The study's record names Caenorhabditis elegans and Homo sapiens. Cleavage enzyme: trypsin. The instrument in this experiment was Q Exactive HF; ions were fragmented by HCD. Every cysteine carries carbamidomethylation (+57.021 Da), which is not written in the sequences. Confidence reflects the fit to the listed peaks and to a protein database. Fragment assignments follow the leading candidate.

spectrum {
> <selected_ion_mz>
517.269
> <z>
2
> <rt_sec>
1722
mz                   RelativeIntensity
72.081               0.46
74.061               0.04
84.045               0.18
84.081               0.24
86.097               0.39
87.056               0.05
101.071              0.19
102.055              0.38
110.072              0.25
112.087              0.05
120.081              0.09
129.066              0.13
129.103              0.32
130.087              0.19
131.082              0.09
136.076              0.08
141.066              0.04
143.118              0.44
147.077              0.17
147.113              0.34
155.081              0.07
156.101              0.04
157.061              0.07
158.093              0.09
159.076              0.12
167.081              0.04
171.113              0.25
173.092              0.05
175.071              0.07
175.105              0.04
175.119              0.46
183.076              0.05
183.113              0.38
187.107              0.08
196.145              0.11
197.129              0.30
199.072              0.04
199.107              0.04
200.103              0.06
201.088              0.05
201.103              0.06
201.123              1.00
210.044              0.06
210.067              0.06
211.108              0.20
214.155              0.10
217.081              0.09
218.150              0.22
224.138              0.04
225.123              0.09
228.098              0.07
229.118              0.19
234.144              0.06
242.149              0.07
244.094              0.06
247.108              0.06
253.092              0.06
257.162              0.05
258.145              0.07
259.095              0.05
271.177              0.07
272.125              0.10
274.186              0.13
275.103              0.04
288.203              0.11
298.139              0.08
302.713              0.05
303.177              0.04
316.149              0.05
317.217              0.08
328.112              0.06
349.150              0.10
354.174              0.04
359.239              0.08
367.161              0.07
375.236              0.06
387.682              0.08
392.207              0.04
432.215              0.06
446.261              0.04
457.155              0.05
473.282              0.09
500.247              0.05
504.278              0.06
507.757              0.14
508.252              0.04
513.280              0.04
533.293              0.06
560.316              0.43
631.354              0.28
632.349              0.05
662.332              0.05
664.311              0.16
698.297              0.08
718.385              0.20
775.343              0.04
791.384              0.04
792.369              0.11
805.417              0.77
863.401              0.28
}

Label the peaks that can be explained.
72.081 Imm-V; 84.045 Imm-E-H2O; 86.097 Imm-L/I; 87.056 Imm-N; 102.055 a1; 112.087 Imm-R-NH3; 158.093 y1-NH3; 175.119 y1; 201.123 a2; 211.108 b2-H2O; 229.118 b2; 271.177 y2-NH3; 288.203 y2; 298.139 b3-H2O; 316.149 b3; 359.239 y3; 473.282 y4; 560.316 y5; 631.354 y6; 718.385 y7; 805.417 y8

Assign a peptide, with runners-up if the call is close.
EVSSASNALR
Probability: 99%
Next best: n/a
Looks chimeric with: QLEESEVAK (2+), giving 147.113 y1; 218.150 y2; 242.149 b2; 317.217 y3; 446.261 y4; 533.293 y5; 662.332 y6